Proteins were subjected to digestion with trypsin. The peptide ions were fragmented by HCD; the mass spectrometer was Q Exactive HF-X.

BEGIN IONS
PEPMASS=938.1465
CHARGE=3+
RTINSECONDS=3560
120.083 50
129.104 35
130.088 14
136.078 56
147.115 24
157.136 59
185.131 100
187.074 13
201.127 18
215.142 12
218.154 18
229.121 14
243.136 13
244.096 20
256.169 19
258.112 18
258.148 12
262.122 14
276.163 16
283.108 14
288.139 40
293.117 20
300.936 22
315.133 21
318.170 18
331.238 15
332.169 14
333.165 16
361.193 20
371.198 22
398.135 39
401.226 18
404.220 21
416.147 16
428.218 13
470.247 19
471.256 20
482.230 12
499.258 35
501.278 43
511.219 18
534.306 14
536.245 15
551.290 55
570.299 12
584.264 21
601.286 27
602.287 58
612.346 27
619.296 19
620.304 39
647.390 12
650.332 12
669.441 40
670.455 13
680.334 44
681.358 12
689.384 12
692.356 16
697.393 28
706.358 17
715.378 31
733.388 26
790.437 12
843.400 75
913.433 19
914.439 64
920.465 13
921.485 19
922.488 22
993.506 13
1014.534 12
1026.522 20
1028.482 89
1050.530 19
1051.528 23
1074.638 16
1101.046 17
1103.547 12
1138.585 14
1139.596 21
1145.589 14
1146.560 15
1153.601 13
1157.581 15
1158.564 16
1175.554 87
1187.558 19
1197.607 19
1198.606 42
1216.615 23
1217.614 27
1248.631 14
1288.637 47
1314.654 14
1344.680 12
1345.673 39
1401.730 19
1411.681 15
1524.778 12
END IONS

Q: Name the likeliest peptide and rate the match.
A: LAADQITDYKEYLLFNAYEFQEK (0.99)

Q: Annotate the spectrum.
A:
120.083	imm F
129.104	y(1)-H2O
130.088	y(1)-NH3
136.078	imm Y
147.115	y(1)
157.136	a(2)
185.131	b(2)
187.074	internal AD
215.142	internal IT
244.096	internal DQ
256.169	b(3)
258.112	internal QE
258.148	y(2)-H2O
262.122	internal FN
276.163	y(2)
293.117	internal EY
315.133	internal ADQ
371.198	b(4)
404.220	y(3)
428.218	internal ADQI
482.230	b(5)-NH3
499.258	b(5)
536.245	internal DYKE
551.290	y(4)
612.346	b(6)
680.334	y(5)
692.356	y(11)-H2O++
843.400	y(6)
914.439	y(7)
1028.482	y(8)
1101.046	y(17)++
1157.581	y(18)++
1175.554	y(9)
1248.631	b(11)
1288.637	y(10)
1314.654	y(21)++
1401.730	y(11)
1524.778	b(13)

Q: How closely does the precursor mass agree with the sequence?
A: Since the calculated m/z is 938.1287, the error works out to +19.0 ppm.

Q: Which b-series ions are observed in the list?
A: b2, b3, b4, b5, b6, b11 and b13.

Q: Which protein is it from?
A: Uncharacterized protein (BTBSAS_10177, A0A1D2LF27, Brochothrix thermosphacta), residues 19 to 41.